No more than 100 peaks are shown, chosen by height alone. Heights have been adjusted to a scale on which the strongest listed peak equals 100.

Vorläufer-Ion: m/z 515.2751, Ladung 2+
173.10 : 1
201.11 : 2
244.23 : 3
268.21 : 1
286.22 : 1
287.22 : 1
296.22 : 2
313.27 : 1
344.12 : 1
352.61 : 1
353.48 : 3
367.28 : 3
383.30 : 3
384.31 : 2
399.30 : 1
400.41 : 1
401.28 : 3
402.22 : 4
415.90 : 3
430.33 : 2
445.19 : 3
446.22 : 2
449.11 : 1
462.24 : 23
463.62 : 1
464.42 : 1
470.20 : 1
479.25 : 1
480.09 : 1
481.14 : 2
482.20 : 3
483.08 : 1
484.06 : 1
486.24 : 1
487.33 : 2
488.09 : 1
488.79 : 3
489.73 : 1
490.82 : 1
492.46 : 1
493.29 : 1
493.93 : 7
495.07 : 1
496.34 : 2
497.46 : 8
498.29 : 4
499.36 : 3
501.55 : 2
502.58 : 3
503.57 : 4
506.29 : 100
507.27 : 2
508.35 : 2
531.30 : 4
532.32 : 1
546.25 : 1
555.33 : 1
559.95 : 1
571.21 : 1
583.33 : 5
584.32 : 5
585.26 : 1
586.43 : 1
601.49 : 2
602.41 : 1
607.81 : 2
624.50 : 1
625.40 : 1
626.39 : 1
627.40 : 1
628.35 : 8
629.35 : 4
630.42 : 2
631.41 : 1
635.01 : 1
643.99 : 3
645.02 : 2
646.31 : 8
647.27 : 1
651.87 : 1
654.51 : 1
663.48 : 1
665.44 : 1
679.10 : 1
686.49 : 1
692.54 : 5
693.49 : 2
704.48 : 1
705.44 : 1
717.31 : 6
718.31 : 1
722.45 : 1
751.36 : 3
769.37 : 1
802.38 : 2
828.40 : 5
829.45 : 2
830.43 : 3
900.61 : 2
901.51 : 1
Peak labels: y_2 (244.23); y_3 (430.33); y_4 (531.30); y_5 (646.31); y_6 (717.31); y_7 (830.43); y_5-H2O (628.35); b_3-NH3 (296.22); b_4-NH3 (367.28); b_5-NH3 (482.20); b_6-NH3 (583.33); prec-H2O(2+) (506.29); b_5-NH3 isotope (483.08); y_4 isotope (532.32); y_5 isotope (647.27); y_6 isotope (718.31)
Suggested sequence: QAIADTWPK
Match confidence: good
Formula: C47H72N12O14; Monoisotopic mass: 1028.5291 Da; Precursor error: +6.4 ppm; Order not fixed by the main ion series: Q1-A2, P8-K9

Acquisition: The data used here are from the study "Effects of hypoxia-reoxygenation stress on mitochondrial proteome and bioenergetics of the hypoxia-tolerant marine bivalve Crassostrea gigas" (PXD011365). Biological source: Magallana gigas. Sample details: material: gill mitochondria; extract: phosphoprotein-enriched mitochondrial proteins. Protein digestion was performed with trypsin. Fragment masses are of low resolution, good to about 0.5 m/z.